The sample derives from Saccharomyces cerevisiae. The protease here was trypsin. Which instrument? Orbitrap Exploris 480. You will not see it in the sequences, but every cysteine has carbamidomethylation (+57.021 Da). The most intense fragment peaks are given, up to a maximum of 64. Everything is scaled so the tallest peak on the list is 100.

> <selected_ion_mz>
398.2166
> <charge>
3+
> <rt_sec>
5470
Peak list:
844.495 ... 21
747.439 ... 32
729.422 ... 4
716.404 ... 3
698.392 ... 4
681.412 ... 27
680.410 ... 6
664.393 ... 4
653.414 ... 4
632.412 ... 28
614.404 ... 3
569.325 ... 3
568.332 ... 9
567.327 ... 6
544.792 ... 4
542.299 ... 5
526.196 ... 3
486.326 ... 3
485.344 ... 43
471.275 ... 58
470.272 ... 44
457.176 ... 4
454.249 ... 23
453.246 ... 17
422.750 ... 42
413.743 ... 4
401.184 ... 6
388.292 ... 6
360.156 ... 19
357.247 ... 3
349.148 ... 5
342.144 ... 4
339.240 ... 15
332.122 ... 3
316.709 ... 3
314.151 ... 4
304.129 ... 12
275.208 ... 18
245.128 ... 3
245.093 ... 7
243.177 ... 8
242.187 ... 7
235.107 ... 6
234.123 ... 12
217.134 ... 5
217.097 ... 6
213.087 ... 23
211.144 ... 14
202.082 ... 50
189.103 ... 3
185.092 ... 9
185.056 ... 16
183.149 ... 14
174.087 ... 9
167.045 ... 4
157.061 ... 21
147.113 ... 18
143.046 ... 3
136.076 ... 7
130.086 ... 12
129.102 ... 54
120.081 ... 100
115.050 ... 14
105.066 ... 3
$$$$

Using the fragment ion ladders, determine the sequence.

Neutral precursor mass: 1191.628 Da, from m/z 398.2166 at charge 3+.

y ions, from the C-terminus, starting at water plus a proton (19.018):
y1 147.113: +128.095 = K
y2 275.208: +128.095 = K
y3 388.292: +113.084 = L/I
y4 485.344: +97.052 = P
y5 632.412: +147.068 = F
y6 747.439: +115.027 = D
y7 844.495: +97.056 = P
From the final y ion to the full peptide (MH+): 348.14 = residues not identified by this step

Series: b; read from: N-terminus; start: a proton (1.007):
b2 202.082: +201.075 = a gap that may be N + S (this step gives no order)
b3 349.148: +147.066 = F

That gives [201.075]FPDFPLKK; these steps do not settle the rest. Leu and Ile weigh the same, so both are written L.

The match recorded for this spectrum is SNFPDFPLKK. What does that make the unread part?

The gap of 201.075 is SN, calculated 201.075.
The whole peptide comes to 1191.629 Da, against 1191.628 measured.

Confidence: 99%
What each peak is:
imm. F	120.08
y1-H2O	129.10
b2	202.08
y4	485.34
y7(2+)	422.75
y6	747.44
y5	632.41
internal-PD	213.09
y7	844.50
internal-FPD	360.16
y2	275.21
y1	147.11
b2-NH3	185.06
internal-PLK	339.24
internal-PL	211.14
internal-PL-CO	183.15
y1-NH3	130.09
internal-PD-CO	185.09
a2	174.09
y4(2+)	243.18
internal-LK	242.19
y3	388.29
internal-FP-CO	217.13
b3	349.15
y9-NH3(2+)	544.79
y7-H2O(2+)	413.74
internal-FP	245.13
b3-NH3	332.12
y5(2+)	316.71